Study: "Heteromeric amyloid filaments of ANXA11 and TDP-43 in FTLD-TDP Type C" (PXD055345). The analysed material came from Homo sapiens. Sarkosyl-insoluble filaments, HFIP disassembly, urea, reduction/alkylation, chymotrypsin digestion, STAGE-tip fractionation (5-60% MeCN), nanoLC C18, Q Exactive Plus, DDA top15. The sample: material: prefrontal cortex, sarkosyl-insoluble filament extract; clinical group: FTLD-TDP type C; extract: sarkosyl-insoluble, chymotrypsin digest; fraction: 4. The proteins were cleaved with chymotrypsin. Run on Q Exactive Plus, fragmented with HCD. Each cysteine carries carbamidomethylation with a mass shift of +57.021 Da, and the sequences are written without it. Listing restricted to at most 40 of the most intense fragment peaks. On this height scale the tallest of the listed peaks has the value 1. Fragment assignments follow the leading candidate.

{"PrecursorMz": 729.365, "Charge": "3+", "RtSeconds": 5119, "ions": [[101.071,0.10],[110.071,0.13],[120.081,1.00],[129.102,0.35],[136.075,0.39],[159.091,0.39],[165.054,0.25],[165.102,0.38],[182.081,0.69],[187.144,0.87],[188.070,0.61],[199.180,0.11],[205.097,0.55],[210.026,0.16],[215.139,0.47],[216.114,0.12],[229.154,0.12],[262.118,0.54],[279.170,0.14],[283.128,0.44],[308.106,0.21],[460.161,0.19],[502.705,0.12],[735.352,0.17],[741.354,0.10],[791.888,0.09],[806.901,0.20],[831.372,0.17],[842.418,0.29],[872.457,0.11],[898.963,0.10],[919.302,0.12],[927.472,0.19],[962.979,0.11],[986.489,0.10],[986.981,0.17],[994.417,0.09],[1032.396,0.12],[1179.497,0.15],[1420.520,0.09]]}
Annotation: imm. H (110.071) | imm. W (159.091) | a2 (187.144) | y1 (205.097) | b2 (215.139) | y2 (262.118) | b14-H2O++ (741.354) | b15++ (806.901) | b16++ (842.418) | b17++ (898.963) | b18++ (927.472) | b19++ (962.979) | y19++ (986.489)
Hits:
- TLNDSSVTVHRDSSLALGAGW | fairly high
PTMs: none | Chemical formula: C93H148N28O33 | Monoisotopic mass: 2185.0764 Da | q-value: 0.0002 | From protein: Translation factor GUF1, mitochondrial (GUF1, Q8N442) | Residues: 380-400 | Precursor neutral mass: 2185.073 Da | Residues the ladder does not order: T1-L2, N3-L15